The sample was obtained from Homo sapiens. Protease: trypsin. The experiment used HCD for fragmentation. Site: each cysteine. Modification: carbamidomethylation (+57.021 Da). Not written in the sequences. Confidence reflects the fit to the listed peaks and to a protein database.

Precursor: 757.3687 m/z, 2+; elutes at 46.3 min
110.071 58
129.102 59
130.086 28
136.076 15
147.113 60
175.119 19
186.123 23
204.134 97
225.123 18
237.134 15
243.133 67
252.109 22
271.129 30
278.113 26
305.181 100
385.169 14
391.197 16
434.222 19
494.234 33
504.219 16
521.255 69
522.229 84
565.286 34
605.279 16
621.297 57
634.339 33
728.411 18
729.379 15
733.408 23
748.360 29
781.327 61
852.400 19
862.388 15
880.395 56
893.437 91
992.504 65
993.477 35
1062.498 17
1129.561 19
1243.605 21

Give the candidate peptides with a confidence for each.
(+42.01)-DLNHVCVISETGK
ID confidence: near certain, 99%

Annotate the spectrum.
  110.07 Imm-H
  129.10 y1-H2O
  130.09 y1-NH3
  147.11 y1
  186.12 y2-H2O
  204.13 y2
  237.13 int. HV
  243.13 a2
  252.11 int. NH
  271.13 b2
  305.18 y3
  385.17 b3
  434.22 y4
  494.23 a4
  504.22 b4-H2O
  521.26 y5
  522.23 b4
  565.29 y10(2+)
  605.28 b10(2+)
  621.30 b5
  634.34 y6
  733.41 y7
  748.36 parent-H2O(2+)
  781.33 b6
  852.40 a7
  862.39 b7-H2O
  880.40 b7
  893.44 y8
  992.50 y9
  993.48 b8
  1062.50 b9-H2O
  1129.56 y10
  1243.61 y11

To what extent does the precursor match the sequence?
With a calculated m/z of 757.3694, the error comes to -0.9 ppm.

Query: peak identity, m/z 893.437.
Ion y8 is the peak at m/z 893.437: the last 8 residues (CVISETGK), charge 1+.

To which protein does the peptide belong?
Hypoxanthine-guanine phosphoribosyltransferase (HPRT1, P00492), residues 201 to 213.

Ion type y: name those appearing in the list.
y1, y2, y3, y4, y5, y6, y7, y8, y9, y10 and y11.